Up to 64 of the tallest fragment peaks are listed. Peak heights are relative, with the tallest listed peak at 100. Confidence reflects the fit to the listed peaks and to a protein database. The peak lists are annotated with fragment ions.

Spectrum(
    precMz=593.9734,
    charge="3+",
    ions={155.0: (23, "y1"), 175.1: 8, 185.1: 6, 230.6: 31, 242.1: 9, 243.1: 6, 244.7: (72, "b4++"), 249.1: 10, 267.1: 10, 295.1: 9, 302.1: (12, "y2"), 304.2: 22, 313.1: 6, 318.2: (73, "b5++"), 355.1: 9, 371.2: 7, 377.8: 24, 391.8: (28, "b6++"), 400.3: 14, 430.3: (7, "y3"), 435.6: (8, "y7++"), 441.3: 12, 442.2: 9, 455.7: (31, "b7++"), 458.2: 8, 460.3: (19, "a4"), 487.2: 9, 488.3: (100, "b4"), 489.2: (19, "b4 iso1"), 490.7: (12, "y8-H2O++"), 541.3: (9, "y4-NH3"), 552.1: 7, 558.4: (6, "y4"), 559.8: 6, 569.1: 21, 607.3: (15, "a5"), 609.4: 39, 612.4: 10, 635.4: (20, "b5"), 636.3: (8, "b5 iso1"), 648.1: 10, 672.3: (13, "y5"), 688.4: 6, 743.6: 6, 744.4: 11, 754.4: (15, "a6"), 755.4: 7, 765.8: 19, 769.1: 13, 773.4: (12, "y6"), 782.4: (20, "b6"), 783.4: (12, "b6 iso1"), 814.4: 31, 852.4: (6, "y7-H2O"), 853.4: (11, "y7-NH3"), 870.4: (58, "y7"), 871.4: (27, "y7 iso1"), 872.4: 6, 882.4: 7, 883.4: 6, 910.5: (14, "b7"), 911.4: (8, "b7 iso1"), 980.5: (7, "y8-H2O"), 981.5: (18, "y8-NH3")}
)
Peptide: R(+10)SPHFFQPTNQQFK(+8)
Estimated confidence: firm, 99%
PTMs: a heavy SILAC label on R1 and a heavy SILAC label on K14; Precursor mass error: +0.7 ppm; Protein match: THO complex subunit 1 (THOC1, Q96FV9); Protein's organism: Homo sapiens

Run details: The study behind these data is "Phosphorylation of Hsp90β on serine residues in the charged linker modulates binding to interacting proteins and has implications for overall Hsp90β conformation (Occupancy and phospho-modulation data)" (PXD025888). The sample originates from Homo sapiens. Acquisition was done on Orbitrap Fusion. Fragment tolerance: 0.5 m/z.